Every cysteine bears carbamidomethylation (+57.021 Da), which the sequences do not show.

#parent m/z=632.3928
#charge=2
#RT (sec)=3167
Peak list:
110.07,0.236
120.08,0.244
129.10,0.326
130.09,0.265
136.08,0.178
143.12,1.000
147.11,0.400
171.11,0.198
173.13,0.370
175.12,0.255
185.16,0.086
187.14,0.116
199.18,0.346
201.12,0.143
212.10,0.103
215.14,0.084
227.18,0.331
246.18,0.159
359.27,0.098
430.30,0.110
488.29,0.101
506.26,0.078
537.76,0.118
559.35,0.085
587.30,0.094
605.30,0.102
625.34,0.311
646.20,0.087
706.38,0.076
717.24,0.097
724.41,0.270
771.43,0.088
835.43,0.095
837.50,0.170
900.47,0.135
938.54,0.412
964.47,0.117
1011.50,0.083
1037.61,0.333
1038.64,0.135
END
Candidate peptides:
* ILVTLVHALER - 0.99
Mods: none
Elemental formula: C58H102N16O15
Theoretical neutral mass: 1262.7711 Da
Error: -0.0 ppm
Explained intensity: 34%
Source protein: Acetyl-CoA acetyltransferase 2 (ACAT2, G1T671)
Taxon: Oryctolagus cuniculus
Ion assignments: 938.54 (y8) | 199.18 (a2) | 1037.61 (y9) | 227.18 (b2) | 625.34 (y5) | 724.41 (y6) | 175.12 (y1) | 110.07 (immonium H) | 837.50 (y7) | 488.29 (y4)

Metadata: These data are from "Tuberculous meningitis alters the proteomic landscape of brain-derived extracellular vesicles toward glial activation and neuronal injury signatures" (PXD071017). The sample was sourced from Oryctolagus cuniculus. Recorded for this sample: material: brain-derived extracellular vesicles. Digestion was done with trypsin. Analysis was carried out on Orbitrap Exploris 240.